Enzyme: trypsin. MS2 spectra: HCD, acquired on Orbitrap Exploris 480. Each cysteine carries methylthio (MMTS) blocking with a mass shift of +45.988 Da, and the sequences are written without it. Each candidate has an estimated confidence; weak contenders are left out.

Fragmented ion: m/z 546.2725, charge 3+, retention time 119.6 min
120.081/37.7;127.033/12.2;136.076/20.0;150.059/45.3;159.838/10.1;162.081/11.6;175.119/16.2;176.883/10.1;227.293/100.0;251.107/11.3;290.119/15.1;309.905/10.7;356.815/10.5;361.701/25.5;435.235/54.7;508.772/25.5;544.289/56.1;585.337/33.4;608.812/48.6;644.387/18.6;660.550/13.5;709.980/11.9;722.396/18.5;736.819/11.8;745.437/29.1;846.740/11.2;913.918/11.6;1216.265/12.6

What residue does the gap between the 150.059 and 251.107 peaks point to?
The two peaks differ by 101.048; this matches threonine (T), residue mass 101.048.

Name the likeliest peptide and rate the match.
RSLLDHFFAELGTM - highly likely, 90%

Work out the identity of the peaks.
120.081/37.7 imm F;127.033/12.2 unassigned;136.076/20.0 unassigned;150.059/45.3 y1;159.838/10.1 unassigned;162.081/11.6 unassigned;175.119/16.2 unassigned;176.883/10.1 unassigned;227.293/100.0 unassigned;251.107/11.3 y2;290.119/15.1 y3-H2O;309.905/10.7 unassigned;356.815/10.5 unassigned;361.701/25.5 b6++;435.235/54.7 b7++;508.772/25.5 b8++;544.289/56.1 b9++;585.337/33.4 b5;608.812/48.6 b10++;644.387/18.6 unassigned;660.550/13.5 unassigned;709.980/11.9 unassigned;722.396/18.5 b6;736.819/11.8 unassigned;745.437/29.1 unassigned;846.740/11.2 unassigned;913.918/11.6 unassigned;1216.265/12.6 unassigned